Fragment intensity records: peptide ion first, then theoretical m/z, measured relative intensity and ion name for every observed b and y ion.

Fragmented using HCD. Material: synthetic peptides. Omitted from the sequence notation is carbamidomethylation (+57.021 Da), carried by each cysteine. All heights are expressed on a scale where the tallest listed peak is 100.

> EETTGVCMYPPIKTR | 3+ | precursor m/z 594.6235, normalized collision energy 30
1321.68/0.77 <y11>
1165.59/8.66 <y9>
1005.55/12.90 <y8>
874.51/23.93 <y7>
826.91/1.00 <y14++>
777.31/1.06 <b7>
762.39/15.15 <y13++>
711.87/15.56 <y12++>
711.45/100.00 <y6>
661.34/31.27 <y11++>
632.83/8.80 <y10++>
614.40/23.88 <y5>
583.30/44.82 <y9++>
517.35/2.24 <y4>
503.28/3.84 <y8++>
437.76/6.12 <y7++>
404.26/4.19 <y3>
360.14/2.10 <b3>
356.23/37.48 <y6++>
307.70/4.48 <y5++>
276.17/1.97 <y2>
259.09/11.14 <b2>
175.12/1.22 <y1>

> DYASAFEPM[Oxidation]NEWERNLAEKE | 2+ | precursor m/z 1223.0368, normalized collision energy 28
1174.59/19.36 <y9>
1165.52/70.46 <y19++>
1085.46/16.81 <b18++>
1083.99/32.01 <y18++>
1048.47/45.85 <y17++>
1004.96/25.10 <y16++>
988.51/19.40 <y8>
969.44/42.16 <y15++>
895.90/20.43 <y14++>
859.46/29.22 <y7>
831.38/100.00 <y13++>
784.31/52.29 <b7>
703.36/10.25 <y6>
655.27/44.38 <b6>
589.32/17.09 <y5>
508.20/27.86 <b5>
476.24/42.72 <y4>
437.17/27.12 <b4>
405.20/43.75 <y3>
350.13/30.76 <b3>
279.10/28.74 <b2>
276.16/87.45 <y2>

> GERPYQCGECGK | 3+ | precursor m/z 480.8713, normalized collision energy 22
731.35/28.74 <b6>
710.26/100.00 <y6>
627.77/19.58 <y10++>
603.29/46.61 <b5>
550.23/88.62 <y5>
549.72/16.63 <y9++>
493.21/9.05 <y4>
474.70/8.14 <b8++>
446.19/41.28 <b7++>
419.66/10.85 <y7++>
366.18/86.38 <b6++>
364.16/11.95 <y3>
355.63/21.47 <y6++>
343.17/19.08 <b3>
302.15/9.61 <b5++>
275.62/7.04 <y5++>
204.13/6.00 <y2>
187.07/17.38 <b2>
147.11/6.45 <y1>

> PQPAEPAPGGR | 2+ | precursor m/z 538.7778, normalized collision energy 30
979.50/0.61 <y10>
851.44/100.00 <y9>
754.38/4.20 <y8>
691.34/0.25 <b7>
683.35/4.96 <y7>
554.30/26.64 <y6>
523.25/2.32 <b5>
490.25/0.69 <y10++>
457.25/0.61 <y5>
426.22/18.04 <y9++>
394.21/0.95 <b4>
386.21/2.83 <y4>
323.17/0.36 <b3>
289.16/0.21 <y3>
277.66/0.73 <y6++>
226.12/48.63 <b2>
175.12/0.27 <y1>

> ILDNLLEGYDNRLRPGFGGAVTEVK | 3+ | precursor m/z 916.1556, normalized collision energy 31
1317.19/9.90 <y24++>
1300.68/23.06 <b24++>
1260.65/47.88 <y23++>
1251.14/100.00 <b23++>
1203.13/7.49 <y22++>
1186.62/20.21 <b22++>
1146.11/6.68 <y21++>
1136.10/7.82 <b21++>
1089.57/25.46 <y20++>
1086.56/12.41 <b20++>
1061.56/9.54 <y11>
1033.03/16.97 <y19++>
968.51/35.55 <y18++>
843.45/6.85 <b14++>
800.95/39.75 <y15++>
569.33/9.34 <b5>
476.27/6.70 <y4>
456.25/14.51 <b4>
246.18/45.48 <y2>
227.18/17.20 <b2>
147.11/56.20 <y1>

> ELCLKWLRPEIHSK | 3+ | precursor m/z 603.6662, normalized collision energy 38
1325.70/5.78 <b10>
1293.74/3.86 <y10>
1196.66/13.11 <b9>
1165.65/23.83 <y9>
979.57/10.76 <y8>
866.48/9.75 <y7>
783.93/26.49 <y12++>
719.90/7.76 <b11++>
710.38/19.62 <y6>
703.92/17.29 <y11++>
663.36/6.11 <b10++>
647.37/29.93 <y10++>
598.83/5.42 <b9++>
583.33/27.17 <y9++>
490.29/6.51 <y8++>
484.29/7.46 <y4>
433.75/3.59 <y7++>
403.16/23.25 <b3>
371.20/21.73 <y3>
243.13/40.89 <b2>
234.14/100.00 <y2>
147.11/56.10 <y1>

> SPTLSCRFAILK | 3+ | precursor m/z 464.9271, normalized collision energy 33
1133.58/1.98 <b10>
1107.63/2.54 <y9>
1020.49/5.63 <b9>
994.55/18.29 <y8>
907.52/1.91 <y7>
653.37/15.31 <y11++>
604.84/100.00 <y10++>
554.32/57.62 <y9++>
510.75/2.50 <b9++>
497.78/44.07 <y8++>
373.28/2.84 <y3>
286.14/6.99 <b3>
260.20/43.77 <y2>
187.14/36.99 <y3++>
185.09/31.01 <b2>
147.11/65.92 <y1>

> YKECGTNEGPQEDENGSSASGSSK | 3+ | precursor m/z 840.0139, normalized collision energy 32
1264.53/16.30 <b11>
1254.51/49.32 <y13>
1125.47/67.53 <y12>
1039.41/60.99 <b9>
1010.44/47.97 <y11>
982.39/22.40 <b8>
881.40/85.94 <y10>
853.35/20.37 <b7>
768.82/13.76 <y16++>
767.35/100.00 <y9>
740.31/44.24 <y15++>
710.33/55.32 <y8>
623.30/55.03 <y7>
581.24/16.08 <b4>
568.74/14.83 <b10++>
536.27/37.67 <y6>
465.23/50.68 <y5>
421.21/15.80 <b3>
378.20/42.11 <y4>
321.18/12.81 <y3>
292.17/23.30 <b2>
234.14/13.68 <y2>
147.11/12.81 <y1>

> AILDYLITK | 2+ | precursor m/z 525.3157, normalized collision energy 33
865.50/100.00 <y7>
752.42/45.26 <y6>
637.39/26.27 <y5>
474.33/9.58 <y4>
361.24/18.44 <y3>
248.16/22.25 <y2>
185.13/35.42 <b2>
147.11/22.34 <y1>

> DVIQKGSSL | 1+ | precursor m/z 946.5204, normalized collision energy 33
732.43/17.66 <y7>
728.39/14.98 <b7>
641.36/28.86 <b6>
619.34/26.54 <y6>
491.28/100.00 <y5>
456.25/10.04 <b4>
328.19/71.63 <b3>
215.10/86.91 <b2>

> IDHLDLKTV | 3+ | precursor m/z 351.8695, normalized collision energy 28
707.37/4.43 <b6>
688.42/22.47 <y6>
594.29/93.70 <b5>
575.34/18.44 <y5>
479.26/12.62 <b4>
470.76/78.91 <y8++>
468.76/1.57 <b8++>
460.31/18.14 <y4>
418.24/3.02 <b7++>
413.25/21.30 <y7++>
366.18/100.00 <b3>
347.23/28.88 <y3>
297.65/2.64 <b5++>
240.13/1.12 <b4++>
229.12/8.56 <b2>
219.13/98.73 <y2>
183.59/2.33 <b3++>
118.09/23.84 <y1>
110.07/28.66 <immonium H>

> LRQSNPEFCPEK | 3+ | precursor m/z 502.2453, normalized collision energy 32
972.49/0.64 <b8>
906.40/19.96 <y7>
825.42/5.64 <b7>
809.35/19.12 <y6>
696.32/0.47 <y11++>
680.31/45.14 <y5>
599.33/100.00 <b5>
533.24/15.11 <y4>
486.75/0.47 <b8++>
485.28/21.86 <b4>
453.70/40.99 <y7++>
413.21/1.35 <b7++>
398.25/6.06 <b3>
373.21/54.44 <y3>
348.69/6.27 <b6++>
340.66/0.87 <y5++>
300.17/5.57 <b5++>
276.16/3.61 <y2>
270.19/6.82 <b2>
267.12/0.39 <y4++>
243.15/0.87 <b4++>
199.63/0.95 <b3++>
147.11/9.82 <y1>